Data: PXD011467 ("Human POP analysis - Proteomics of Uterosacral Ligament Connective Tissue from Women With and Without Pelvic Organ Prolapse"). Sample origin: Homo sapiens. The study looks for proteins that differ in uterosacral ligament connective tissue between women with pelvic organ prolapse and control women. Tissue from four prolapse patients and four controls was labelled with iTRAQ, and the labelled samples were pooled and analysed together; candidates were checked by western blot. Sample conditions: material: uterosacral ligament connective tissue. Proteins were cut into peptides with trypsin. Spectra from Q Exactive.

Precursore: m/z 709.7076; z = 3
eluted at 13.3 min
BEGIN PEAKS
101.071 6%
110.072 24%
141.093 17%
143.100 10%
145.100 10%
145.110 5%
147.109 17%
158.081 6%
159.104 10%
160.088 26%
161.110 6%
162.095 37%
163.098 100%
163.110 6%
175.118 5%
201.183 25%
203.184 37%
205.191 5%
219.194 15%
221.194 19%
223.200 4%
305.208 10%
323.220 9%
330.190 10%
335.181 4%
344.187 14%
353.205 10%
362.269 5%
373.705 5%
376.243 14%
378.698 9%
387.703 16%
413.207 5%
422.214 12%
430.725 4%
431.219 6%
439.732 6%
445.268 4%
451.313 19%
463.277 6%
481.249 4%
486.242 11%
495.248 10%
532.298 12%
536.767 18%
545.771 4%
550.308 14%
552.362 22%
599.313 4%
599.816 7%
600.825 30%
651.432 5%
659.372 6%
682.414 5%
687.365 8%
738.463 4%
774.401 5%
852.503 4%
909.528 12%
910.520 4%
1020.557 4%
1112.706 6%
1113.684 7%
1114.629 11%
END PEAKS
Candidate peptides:
1. [iTRAQ8plex]-ASSHSSQTQGGGSVTK[iTRAQ8plex] (confident)
Formula: C73[13C]14H147N27[15N]2O32; Error: -7.9 ppm; Cleavages seen: 14 of 15; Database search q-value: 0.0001; Source protein: Prelamin-A/C (LMNA, P02545); Protein positions: 402-417
Ions assigned: 110.072 = imm(H), 552.362 = y2, 451.313 = y1, 536.767 = b8-H2O²⁺, 387.703 = b5²⁺, 376.243 = b1, 550.308 = b3, 344.187 = b4²⁺, 422.214 = b6-H2O²⁺, 909.528 = y7, 532.298 = b3-H2O, 486.242 = b7-H2O²⁺, 495.248 = b7²⁺, 305.208 = tag ion, 378.698 = b5-H2O²⁺, 687.365 = b4, 101.071 = imm(Q), 659.372 = a4, 463.277 = b2, 431.219 = b6²⁺, 651.432 = y3, 774.401 = b5, 445.268 = b2-H2O, 335.181 = b4-H2O²⁺, 738.463 = y4, 545.771 = b8²⁺, 1020.557 = y8-NH3, 852.503 = y6